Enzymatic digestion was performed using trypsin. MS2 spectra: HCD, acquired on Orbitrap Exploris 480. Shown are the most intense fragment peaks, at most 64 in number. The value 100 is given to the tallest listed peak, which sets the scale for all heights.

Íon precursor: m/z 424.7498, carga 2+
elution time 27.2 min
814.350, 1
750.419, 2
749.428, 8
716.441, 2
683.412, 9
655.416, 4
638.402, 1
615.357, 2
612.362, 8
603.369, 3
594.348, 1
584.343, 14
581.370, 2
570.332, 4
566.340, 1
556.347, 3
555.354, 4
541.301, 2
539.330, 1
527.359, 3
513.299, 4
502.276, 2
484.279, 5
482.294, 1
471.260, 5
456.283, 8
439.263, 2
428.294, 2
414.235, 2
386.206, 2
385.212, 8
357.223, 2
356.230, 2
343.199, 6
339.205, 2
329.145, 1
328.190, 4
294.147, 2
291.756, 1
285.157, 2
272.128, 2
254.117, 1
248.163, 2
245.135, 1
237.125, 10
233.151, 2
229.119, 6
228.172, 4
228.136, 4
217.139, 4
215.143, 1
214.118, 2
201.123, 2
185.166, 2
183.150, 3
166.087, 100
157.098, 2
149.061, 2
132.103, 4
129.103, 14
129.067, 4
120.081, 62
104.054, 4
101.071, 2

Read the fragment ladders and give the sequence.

The precursor m/z of 424.7498 at charge 2+ translates to a neutral mass of 847.485 Da.

Beginning at water plus a proton (19.018), read the y ions from the C-terminus:
y1 166.087: +147.069 = F
y2 237.125: +71.038 = A
y3 294.147: +57.022 = G
y? 749.428: +455.281 = a stretch that the mass alone does not identify
Remaining mass between the last y ion and MH+: 99.06 = V

b series, read from the N-terminus, starting from a proton (1.007):
b2 228.172: +227.165 = possibly K + V
b3 343.199: +115.027 = D
b4 456.283: +113.084 = L/I
b5 555.354: +99.071 = V
b? 683.412: +128.058 = possibly Q, or A + G
Delta (MH+ - H2O - last b): 147.07 = F

Across the two ladders, b 228.172 to the complement of y 749.428: 128.10 = K

Calculated mass 847.480 Da; matched peptide VKDLVGAF. Note that the steps do not separate L from I.

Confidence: 99%
Peaks accounted for:
101.071  internal GA-CO
120.081  immonium F
129.067  internal GA
129.103  internal VG-CO
157.098  internal VG
166.087  y1
201.123  internal DL-CO
228.136  internal VGA
228.172  b2
229.119  internal DL
237.125  y2
294.147  y3
328.190  internal DLV
343.199  b3
385.212  internal DLVG
456.283  b4
527.359  a5
555.354  b5
655.416  a7
683.412  b7
749.428  y7